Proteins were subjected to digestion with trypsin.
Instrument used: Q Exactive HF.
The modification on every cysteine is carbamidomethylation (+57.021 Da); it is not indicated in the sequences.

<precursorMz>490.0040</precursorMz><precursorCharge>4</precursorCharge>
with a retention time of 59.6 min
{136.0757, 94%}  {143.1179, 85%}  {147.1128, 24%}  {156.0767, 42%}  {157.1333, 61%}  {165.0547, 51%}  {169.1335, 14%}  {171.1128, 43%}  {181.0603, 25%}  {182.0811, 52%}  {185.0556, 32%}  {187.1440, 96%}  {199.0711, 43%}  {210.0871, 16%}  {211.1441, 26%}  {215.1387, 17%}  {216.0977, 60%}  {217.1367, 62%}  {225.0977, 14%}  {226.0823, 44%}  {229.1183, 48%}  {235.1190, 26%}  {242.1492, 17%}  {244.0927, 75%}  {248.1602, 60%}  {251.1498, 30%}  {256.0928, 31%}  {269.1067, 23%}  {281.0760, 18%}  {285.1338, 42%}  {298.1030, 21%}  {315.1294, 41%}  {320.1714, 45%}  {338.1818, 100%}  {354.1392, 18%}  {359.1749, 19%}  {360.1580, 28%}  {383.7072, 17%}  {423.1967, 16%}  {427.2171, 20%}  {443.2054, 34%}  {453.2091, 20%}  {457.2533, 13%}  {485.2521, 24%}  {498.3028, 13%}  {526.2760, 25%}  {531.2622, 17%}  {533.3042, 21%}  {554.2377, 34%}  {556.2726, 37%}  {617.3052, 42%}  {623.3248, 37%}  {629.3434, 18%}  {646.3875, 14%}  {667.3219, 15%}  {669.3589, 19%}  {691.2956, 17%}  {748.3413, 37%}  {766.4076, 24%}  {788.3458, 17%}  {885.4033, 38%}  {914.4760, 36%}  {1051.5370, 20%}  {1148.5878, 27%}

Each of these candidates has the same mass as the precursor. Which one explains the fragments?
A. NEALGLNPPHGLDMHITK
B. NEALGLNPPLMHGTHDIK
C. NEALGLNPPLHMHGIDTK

Answer A: NEALGLNPPHGLDMHITK. Matched b and y ion counts: 11 for A, 7 for B and 8 for C.

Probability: 99%
Peak labels: [(147.1128, "y1"), (248.1602, "y2"), (498.3028, "y4"), (629.3434, "y5"), (914.4760, "y8"), (1051.5370, "y9"), (526.2760, "y9^2"), (1148.5878, "y10"), (623.3248, "y11^2"), (244.0927, "b2"), (315.1294, "b3"), (226.0823, "b2-18"), (298.1030, "b3-17"), (216.0977, "a2"), (242.1492, "ALG internal"), (360.1580, "LDM internal"), (423.1967, "HGLD internal"), (617.3052, "PPHGLD internal")]